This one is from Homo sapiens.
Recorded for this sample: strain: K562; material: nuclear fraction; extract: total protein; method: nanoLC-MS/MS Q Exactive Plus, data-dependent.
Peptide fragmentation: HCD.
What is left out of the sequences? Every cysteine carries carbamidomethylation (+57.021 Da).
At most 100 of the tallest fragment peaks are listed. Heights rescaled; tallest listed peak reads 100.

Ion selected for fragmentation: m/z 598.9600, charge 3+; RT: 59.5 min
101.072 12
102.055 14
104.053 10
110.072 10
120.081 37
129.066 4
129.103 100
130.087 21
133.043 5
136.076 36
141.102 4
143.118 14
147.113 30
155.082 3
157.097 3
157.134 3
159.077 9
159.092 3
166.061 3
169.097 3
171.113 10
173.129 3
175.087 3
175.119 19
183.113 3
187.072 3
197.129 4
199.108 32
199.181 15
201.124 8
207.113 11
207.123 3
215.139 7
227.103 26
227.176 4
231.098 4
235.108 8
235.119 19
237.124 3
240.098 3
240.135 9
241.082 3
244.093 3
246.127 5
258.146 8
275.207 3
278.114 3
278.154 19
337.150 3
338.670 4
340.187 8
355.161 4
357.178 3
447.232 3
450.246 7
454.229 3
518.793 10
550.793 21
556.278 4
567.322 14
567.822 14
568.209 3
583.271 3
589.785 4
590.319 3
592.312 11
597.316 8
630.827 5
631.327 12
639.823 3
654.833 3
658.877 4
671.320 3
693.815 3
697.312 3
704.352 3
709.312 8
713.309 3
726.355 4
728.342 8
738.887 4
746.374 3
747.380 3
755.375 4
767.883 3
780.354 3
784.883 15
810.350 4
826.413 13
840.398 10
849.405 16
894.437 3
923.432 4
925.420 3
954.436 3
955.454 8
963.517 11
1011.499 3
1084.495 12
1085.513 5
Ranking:
* PELNEKEEAYNSLMK [confident, 99%]
PTMs: none; Elemental formula: C77H123N19O28S; Calculated mass: 1793.8506 Da; Precursor mass error: +4.2 ppm; Explained intensity: 45%; Protein: Leucine-rich PPR motif-containing protein, mitochondrial (LRPPRC, P42704); Residues: 1312-1326; Organism: Homo sapiens; Residues whose order the peaks leave open: N11-L13
Labelled peaks: 102.055 -> imm(E) | 104.053 -> imm(M) | 129.103 -> y(1)-H2O | 130.087 -> y(1)-NH3 | 136.076 -> imm(Y) | 147.113 -> y(1) | 199.108 -> a(2) | 227.103 -> b(2) | 278.154 -> y(2) | 340.187 -> b(3) | 357.178 -> int. ELN | 454.229 -> b(4) | 583.271 -> b(5) | 592.312 -> y(5) | 671.320 -> y(11)++ | 693.815 -> b(12)-H2O++ | 728.342 -> y(12)++ | 755.375 -> y(6) | 784.883 -> y(13)++ | 826.413 -> y(7) | 849.405 -> y(14)++ | 955.454 -> y(8) | 1084.495 -> y(9)